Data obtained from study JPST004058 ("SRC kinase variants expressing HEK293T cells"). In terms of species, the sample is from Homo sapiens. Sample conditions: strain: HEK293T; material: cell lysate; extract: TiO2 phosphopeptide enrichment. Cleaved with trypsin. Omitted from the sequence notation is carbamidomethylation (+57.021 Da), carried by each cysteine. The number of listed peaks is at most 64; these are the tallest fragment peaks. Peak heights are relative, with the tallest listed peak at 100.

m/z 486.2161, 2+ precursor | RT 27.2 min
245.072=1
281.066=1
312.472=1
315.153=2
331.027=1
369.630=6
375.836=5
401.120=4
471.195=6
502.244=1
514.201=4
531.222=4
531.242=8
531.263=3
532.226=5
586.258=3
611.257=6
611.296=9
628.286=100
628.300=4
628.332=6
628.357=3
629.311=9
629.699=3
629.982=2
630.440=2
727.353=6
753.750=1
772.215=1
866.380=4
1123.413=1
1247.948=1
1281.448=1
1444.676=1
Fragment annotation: y3-NH3 = 514.201, y3 = 531.242, y4-NH3 = 611.257, y4 = 628.286, y5 = 727.353
Candidate peptides:
#1 DEVPY[Phospho]LR (0.95)
Formula: C40H63N10O16P
Calculated mass: 970.4161 Da
Error: +1.6 ppm
Share of listed intensity explained: 57%
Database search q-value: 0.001
Species: Homo sapiens
Order taken from the database: D1-E2, Y5-R7